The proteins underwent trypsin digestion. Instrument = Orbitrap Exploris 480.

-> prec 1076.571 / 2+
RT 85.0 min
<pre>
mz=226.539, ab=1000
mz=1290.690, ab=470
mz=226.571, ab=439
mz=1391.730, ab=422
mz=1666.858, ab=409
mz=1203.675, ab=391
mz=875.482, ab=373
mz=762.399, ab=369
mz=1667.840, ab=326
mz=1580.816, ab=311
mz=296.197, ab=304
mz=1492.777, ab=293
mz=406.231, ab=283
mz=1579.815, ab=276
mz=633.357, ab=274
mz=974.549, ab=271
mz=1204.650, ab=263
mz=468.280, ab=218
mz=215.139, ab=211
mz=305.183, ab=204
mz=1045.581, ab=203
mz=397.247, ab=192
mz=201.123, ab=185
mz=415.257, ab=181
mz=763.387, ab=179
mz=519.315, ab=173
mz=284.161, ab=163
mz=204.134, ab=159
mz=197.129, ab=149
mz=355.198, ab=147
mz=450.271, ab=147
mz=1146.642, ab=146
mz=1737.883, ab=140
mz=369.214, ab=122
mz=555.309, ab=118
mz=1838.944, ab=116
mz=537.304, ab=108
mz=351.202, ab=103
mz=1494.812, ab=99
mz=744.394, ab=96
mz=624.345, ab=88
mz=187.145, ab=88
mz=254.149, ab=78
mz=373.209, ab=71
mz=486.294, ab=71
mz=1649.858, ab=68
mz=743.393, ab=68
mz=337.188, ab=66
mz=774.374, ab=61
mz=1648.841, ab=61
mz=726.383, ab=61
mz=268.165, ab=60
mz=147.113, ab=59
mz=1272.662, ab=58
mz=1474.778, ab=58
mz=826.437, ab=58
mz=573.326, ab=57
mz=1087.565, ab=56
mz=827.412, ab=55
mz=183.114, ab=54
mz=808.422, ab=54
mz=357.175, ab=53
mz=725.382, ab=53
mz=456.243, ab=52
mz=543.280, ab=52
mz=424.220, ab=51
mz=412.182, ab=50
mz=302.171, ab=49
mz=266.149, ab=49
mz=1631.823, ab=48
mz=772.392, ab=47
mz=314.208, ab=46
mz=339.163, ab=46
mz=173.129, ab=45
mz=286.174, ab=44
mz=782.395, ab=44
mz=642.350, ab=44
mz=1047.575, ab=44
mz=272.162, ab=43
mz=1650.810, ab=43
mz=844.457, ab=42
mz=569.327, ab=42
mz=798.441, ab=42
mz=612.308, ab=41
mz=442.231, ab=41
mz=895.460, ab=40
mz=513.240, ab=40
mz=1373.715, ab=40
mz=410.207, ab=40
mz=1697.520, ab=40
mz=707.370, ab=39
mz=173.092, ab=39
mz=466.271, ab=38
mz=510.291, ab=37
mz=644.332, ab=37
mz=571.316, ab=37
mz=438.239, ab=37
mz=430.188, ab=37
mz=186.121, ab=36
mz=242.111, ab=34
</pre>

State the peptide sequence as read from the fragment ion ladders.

The neutral mass calculated from the precursor m/z 1076.571 and charge 2+ is 2151.127 Da.

y ladder as read from the C-terminus, with water plus a proton (19.018) as the base:
y1 147.113: +128.095 = K
y2 204.134: +57.021 = G
y3 305.183: +101.049 = T
y4 406.231: +101.048 = T
y5 519.315: +113.084 = L/I
y6 633.357: +114.042 = N
y7 762.399: +129.042 = E
y8 875.482: +113.083 = L/I
y9 974.549: +99.067 = V
y10 1045.581: +71.032 = A
y11 1146.642: +101.061 = T
y12 1203.675: +57.033 = G
y13 1290.690: +87.015 = S
y14 1391.730: +101.040 = T
y15 1492.777: +101.047 = T
y16 1579.815: +87.038 = S
y17 1666.858: +87.043 = S
y18 1737.883: +71.025 = A
y19 1838.944: +101.061 = T
What is left from the last y ion to MH+: 313.19 = a gap (residues unknown)

b-ion series, N-terminus onward, starting at 1.007 (a proton):
b2 215.139: +214.132 = a gap, perhaps L/I + T
b3 314.208: +99.069 = V
b4 415.257: +101.049 = T
b5 486.294: +71.037 = A
b6 573.326: +87.032 = S

The steps fix [214.132]VTASSTTSGTAVLENLTTGK, where a mass stands for residues that they leave open. L = Leu or Ile.

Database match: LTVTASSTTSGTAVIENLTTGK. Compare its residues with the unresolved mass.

Gap 214.132 -> LT (214.132)
Its calculated mass is 2151.127 Da, and the precursor gives 2151.127.

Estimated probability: 99%
Marked peaks:
147.113 y1
204.134 y2
305.183 y3
406.231 y4
519.315 y5
633.357 y6
762.399 y7
875.482 y8
974.549 y9
1045.581 y10
1146.642 y11
1203.675 y12
1290.690 y13
1391.730 y14
1492.777 y15
1579.815 y16
1666.858 y17
1737.883 y18
1838.944 y19
215.139 b2
314.208 b3
415.257 b4
486.294 b5
573.326 b6
744.394 y7-H2O
1272.662 y13-H2O
1373.715 y14-H2O
1474.778 y15-H2O
1648.841 y17-H2O
197.129 b2-H2O
296.197 b3-H2O
397.247 b4-H2O
468.280 b5-H2O
555.309 b6-H2O
642.350 b7-H2O
743.393 b8-H2O
187.145 a2
173.092 internal TA
173.129 internal TV-CO
183.114 internal TV-H2O
201.123 internal TV
254.149 internal VTA-H2O
272.162 internal VTA
284.161 internal TVT-H2O
302.171 internal TVT
357.175 internal IEN
373.209 internal TVTA
456.243 internal VIEN
1580.816 y16 13C
1649.858 y17-H2O 13C